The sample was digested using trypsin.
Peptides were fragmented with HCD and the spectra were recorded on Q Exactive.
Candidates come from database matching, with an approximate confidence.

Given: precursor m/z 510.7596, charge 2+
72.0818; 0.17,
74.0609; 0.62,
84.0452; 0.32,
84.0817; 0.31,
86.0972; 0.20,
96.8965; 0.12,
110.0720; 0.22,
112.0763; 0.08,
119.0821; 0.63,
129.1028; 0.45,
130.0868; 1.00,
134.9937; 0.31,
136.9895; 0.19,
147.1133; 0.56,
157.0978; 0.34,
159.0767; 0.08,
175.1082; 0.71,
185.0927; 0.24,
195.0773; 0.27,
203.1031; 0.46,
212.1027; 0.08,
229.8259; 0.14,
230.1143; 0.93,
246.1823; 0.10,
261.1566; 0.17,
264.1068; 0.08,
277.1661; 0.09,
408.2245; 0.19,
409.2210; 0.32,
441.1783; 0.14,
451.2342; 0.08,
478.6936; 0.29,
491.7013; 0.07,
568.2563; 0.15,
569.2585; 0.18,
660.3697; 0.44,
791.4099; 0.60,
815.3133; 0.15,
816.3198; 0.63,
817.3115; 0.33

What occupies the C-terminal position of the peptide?
K (lysine).

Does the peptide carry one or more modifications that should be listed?
No.

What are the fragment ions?
72.0818  V immonium
74.0609  a1
84.0452  Q-NH3 immonium
84.0817  K-NH3 immonium
129.1028  y1-H2O
130.0868  y1-NH3
147.1133  y1
212.1027  b2-H2O
230.1143  b2
246.1823  y2
451.2342  y8-H2O++
660.3697  y6
791.4099  y7

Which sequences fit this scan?
TQMSAQQVK [almost certain, 98%]

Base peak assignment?
Ion y1-NH3 is the peak at m/z 130.0868: the last residue (K), charge 1+ after loss of ammonia.